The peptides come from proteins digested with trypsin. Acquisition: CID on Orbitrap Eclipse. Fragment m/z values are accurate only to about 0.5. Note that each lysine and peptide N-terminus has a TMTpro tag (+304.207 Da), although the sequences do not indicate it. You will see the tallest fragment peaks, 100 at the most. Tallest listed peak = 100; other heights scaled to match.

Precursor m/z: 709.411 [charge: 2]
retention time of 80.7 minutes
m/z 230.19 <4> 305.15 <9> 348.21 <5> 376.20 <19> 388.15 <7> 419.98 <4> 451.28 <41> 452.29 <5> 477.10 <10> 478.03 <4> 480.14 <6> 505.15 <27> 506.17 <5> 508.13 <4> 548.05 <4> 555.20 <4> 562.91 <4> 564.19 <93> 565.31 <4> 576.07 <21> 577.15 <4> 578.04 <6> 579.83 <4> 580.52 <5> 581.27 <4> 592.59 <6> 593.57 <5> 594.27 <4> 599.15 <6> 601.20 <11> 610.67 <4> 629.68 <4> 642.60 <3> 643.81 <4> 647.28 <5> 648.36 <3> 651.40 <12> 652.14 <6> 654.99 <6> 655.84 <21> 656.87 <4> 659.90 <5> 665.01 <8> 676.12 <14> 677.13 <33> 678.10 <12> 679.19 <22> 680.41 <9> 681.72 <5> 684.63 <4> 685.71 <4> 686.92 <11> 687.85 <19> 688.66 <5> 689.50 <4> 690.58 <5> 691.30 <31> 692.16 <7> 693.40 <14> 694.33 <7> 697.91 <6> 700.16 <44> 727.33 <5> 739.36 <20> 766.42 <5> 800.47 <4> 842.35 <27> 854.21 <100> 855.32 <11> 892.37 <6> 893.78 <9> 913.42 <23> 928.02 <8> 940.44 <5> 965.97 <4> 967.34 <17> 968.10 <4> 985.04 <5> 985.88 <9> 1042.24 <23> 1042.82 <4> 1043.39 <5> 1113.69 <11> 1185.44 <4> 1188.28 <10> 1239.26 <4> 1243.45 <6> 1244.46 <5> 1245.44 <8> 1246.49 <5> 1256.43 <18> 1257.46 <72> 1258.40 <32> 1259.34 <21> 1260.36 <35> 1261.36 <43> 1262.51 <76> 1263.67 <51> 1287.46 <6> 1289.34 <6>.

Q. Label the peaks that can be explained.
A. y1 +K 451.28, y2 +L 564.19, y3 +D 679.19, y4 +Y 842.35, y5 +A 913.42, y6 +E 1042.24, b1 +A 376.20, b2 +E 505.15, b3 +A 576.07, b4 +Y 739.36, b5 +D 854.21, b6 +L 967.34, a1 348.21, a2 477.10, a3 548.05, prec-H2O++ 700.16, y1 isotope 452.29, b2 isotope 506.17, y2 isotope 565.31, b3 isotope 577.15, b5 isotope 855.32

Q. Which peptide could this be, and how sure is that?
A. AEAYDLK, probability 95%

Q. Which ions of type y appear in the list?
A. y1, y2, y3, y4, y5 and y6.

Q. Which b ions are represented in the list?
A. b1, b2, b3, b4, b5 and b6.

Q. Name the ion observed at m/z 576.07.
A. At m/z 576.07: b3, corresponding to the first 3 residues (AEA), charge 1+.